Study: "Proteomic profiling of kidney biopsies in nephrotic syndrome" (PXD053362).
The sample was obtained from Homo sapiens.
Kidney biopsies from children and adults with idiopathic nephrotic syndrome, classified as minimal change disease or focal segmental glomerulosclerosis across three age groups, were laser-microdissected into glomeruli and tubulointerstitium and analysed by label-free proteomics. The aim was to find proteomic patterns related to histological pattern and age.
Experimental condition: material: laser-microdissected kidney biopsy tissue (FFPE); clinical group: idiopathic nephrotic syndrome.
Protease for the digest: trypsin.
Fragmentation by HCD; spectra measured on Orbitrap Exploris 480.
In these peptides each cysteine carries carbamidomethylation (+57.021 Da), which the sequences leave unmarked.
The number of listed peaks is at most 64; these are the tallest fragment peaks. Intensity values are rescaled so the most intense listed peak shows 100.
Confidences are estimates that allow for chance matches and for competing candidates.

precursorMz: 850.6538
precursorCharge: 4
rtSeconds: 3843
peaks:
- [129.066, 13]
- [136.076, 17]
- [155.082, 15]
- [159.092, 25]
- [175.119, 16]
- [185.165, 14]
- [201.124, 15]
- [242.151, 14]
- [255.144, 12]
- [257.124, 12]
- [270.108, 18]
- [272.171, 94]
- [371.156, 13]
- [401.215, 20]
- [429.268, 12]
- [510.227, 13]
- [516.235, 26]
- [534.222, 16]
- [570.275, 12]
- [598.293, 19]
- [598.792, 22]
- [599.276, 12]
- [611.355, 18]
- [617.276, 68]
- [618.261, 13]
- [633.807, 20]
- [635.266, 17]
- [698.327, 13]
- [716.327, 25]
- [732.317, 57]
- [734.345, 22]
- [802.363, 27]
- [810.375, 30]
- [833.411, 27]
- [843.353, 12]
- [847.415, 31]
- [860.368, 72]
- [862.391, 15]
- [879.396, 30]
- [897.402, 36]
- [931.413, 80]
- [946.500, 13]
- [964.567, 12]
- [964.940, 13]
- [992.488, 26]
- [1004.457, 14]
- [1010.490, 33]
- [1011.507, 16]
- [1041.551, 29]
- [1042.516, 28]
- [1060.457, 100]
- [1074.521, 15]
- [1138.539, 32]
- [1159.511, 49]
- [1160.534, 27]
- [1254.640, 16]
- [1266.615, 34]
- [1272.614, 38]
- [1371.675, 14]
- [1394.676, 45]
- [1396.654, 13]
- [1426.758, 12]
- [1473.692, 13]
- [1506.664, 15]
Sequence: SGEVHTAQSLQGAQPGDTYTVLVEAQDTDEPR (99%)
Formula: C142H223N41O56; Calculated mass: 3398.5862 Da; Precursor mass error: -0.0 ppm; Explained intensity: 67%; Source protein: Cadherin-16 (CDH16, O75309); Precursor neutral mass: 3398.586 Da; Termini: one end was not made by the enzyme; Order taken from the database: S1-H5, T6-Q8, P15-T20, D27-T28
Ions assigned: internal GA (129.07) | imm. Y (136.08) | internal PG (155.08) | y1 (175.12) | internal SL (201.12) | internal LQ (242.15) | y2-NH3 (255.14) | internal QGA (257.12) | internal PGD (270.11) | y2 (272.17) | internal PGDT (371.16) | y3 (401.22) | b5 (510.23) | y4 (516.24) | internal PGDTY (534.22) | b12^2 (598.29) | b12^2 isotope (598.79) | y5-H2O (599.28) | b13^2 (633.81) | internal PGDTYT (635.27) | y6 (732.32) | b8 (810.38) | y7-NH3 (843.35) | y7 (860.37) | b9-H2O (879.40) | b9 (897.40) | y8 (931.41) | b10-H2O (992.49) | b10 (1010.49) | y9 (1060.46) | b11 (1138.54) | y10 (1159.51) | b13 (1266.62) | y11 (1272.61) | y12 (1371.68) | b14 (1394.68) | b15-H2O (1473.69)